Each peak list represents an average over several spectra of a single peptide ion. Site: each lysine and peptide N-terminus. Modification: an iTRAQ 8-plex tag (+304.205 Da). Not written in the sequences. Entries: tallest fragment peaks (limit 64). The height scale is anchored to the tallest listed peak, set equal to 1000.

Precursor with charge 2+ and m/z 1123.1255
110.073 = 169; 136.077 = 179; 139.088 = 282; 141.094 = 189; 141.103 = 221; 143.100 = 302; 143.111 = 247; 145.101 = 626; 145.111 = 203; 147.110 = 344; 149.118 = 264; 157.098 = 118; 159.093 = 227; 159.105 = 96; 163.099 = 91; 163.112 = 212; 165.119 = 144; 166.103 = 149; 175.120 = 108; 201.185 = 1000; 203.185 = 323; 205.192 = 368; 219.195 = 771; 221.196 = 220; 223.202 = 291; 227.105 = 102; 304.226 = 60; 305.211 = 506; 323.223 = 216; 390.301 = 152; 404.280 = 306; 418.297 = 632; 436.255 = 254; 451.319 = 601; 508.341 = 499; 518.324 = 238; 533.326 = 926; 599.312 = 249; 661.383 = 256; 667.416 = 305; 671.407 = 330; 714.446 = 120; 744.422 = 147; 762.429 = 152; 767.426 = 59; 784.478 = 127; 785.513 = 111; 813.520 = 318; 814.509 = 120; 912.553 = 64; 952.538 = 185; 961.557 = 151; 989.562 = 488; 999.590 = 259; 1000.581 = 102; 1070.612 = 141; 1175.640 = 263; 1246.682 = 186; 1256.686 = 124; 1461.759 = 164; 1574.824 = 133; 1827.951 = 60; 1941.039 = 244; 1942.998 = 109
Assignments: 136.077 Y immonium | 159.093 W immonium | 305.211 tag ion | 390.301 a1+ | 418.297 b1+ | 451.319 y1+ | 508.341 y2+ | 533.326 b2+ | 661.383 b3+ | 671.407 y3+ | 744.422 b4-H2O+ | 762.429 b4+ | 784.478 y4+ | 912.553 y6+ | 961.557 a7+ | 989.562 b7+ | 999.590 y7+ | 1000.581 y7+ isotope | 1070.612 y8+ | 1175.640 b8+ | 1246.682 b9+ | 1256.686 y9+ | 1461.759 b12+ | 1574.824 b13+ | 1827.951 y15+
Matches:
1. LDQTGGLWASGALYGK, very strong, 99%
Modified residues: only the fixed ones; Calculated monoisotopic mass: 2244.2364 Da; Source protein: NAD(P)H dehydrogenase (quinone) (wrbA, P0A8G6); Location: 91-106; Organism: Escherichia coli; Order not shown by the fragments: G5-L7, G11-A12

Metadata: The sample derives from Escherichia coli. The fragmentation method was HCD.